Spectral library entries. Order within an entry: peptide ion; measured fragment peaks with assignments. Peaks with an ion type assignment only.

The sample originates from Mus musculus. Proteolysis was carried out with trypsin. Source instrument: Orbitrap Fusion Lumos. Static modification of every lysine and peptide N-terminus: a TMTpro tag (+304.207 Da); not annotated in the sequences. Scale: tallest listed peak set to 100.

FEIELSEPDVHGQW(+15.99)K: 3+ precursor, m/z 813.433
110.071 54 imm H
195.087 12 HG internal
213.087 20 PD internal
237.135 10 VH internal
305.214 22 whole tag
312.155 13 PDV internal
323.147 11 HGQ internal
424.288 9 a1
451.319 33 y1
452.282 27 b1
537.805 11 y6++
581.326 41 b2
635.383 100 y2-H2O
653.394 13 y2
694.409 35 b3
823.451 77 b4
838.472 61 y4
936.536 36 b5
975.531 40 y5
1005.555 14 b6-H2O
1023.567 21 b6
1074.599 9 y6
1124.614 12 a7
1134.603 17 b7-H2O
1152.613 46 b7
1286.685 10 y8
1364.689 28 b9
Confidence: fairly high, 90%

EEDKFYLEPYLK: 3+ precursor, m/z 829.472
136.075 10 imm Y
305.213 15 whole tag
451.319 66 y1
563.296 8 b2
564.403 31 y2
678.326 28 b3
727.466 8 y3
824.517 100 y4
953.560 19 y5
1066.640 10 y6
1229.695 10 a5
1257.697 14 b5
1392.768 20 a6
1420.756 21 b6
1533.841 15 b7
1662.884 64 b8
Confidence: high, 99%

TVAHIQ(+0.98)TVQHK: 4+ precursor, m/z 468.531
110.071 100 imm H
209.103 5 AH internal
223.155 6 HI-CO internal
251.150 5 HI internal
305.214 21 whole tag
344.182 5 IQ(+0.98)T internal
406.262 22 b1
451.320 73 y1
477.336 5 a2
487.320 4 b2-H2O
505.330 32 b2
548.373 6 a3
576.367 86 b3
588.378 51 y2
685.429 17 a4
699.412 9 y3-NH3
713.426 62 b4
716.439 4 y3
826.509 14 b5
955.553 22 b6
1027.583 5 y6-H2O
1038.590 34 b7-H2O
1045.595 8 y6
1056.601 17 b7
1137.658 5 b8-H2O
1158.680 7 y7
1295.739 4 y8
Confidence: high, 99%

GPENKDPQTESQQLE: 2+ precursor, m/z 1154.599
305.213 7 whole tag
344.156 5 SQQ internal
362.235 13 b1
371.191 4 y3-H2O
456.208 4 PQTE internal
588.328 9 b3
662.377 3 NKD internal
702.371 7 b4
779.424 4 b9-H2O++
1042.465 3 y9-NH3
1059.491 9 y9
1134.673 8 b5
1249.699 100 b6
1474.807 15 b8
1575.859 7 b9
1686.889 5 b10-H2O
1704.900 15 b10
1773.927 6 b11-H2O
1791.936 8 b11
1901.980 8 b12-H2O
1919.988 16 b12
2020.051 6 a13
2030.040 3 b13-H2O
2048.045 21 b13
2161.130 6 b14
Confidence: high, 99%